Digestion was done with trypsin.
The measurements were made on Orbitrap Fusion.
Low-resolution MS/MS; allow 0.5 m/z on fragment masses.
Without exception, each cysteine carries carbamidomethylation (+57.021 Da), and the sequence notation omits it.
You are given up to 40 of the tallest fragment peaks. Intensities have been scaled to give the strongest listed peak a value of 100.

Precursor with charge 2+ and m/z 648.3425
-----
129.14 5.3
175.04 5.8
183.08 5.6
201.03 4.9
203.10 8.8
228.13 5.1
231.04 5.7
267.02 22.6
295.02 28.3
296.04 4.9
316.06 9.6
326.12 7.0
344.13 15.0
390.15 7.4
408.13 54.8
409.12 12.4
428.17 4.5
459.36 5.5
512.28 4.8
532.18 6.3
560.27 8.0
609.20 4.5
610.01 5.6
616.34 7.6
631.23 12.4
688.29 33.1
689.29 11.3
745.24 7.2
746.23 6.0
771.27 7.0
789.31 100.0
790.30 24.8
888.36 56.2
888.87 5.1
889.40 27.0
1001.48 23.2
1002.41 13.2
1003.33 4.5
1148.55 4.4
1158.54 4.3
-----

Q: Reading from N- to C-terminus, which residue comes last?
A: Arginine (R)

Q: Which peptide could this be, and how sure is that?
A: M[+15.9949]FLVTGATGGLGR
Posterior probability: 99%
Not ruled out: -

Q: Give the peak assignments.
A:
* 175.04 = y1+
* 459.36 = y5+
* 560.27 = y6+
* 631.23 = y7+
* 316.06 = y7++
* 688.29 = y8+
* 789.31 = y9+
* 888.36 = y10+
* 1001.48 = y11+
* 1148.55 = y12+
* 295.02 = b2+
* 408.13 = b3+
* 771.27 = y9-H2O+
* 390.15 = b3-H2O+
* 267.02 = a2+
* 409.12 = b3+ 13C
* 689.29 = y8+ 13C
* 790.30 = y9+ 13C
* 1002.41 = y11+ 13C

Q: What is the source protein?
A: NmrA-like (Tery_3563, Q10YM7), residues 1 to 13.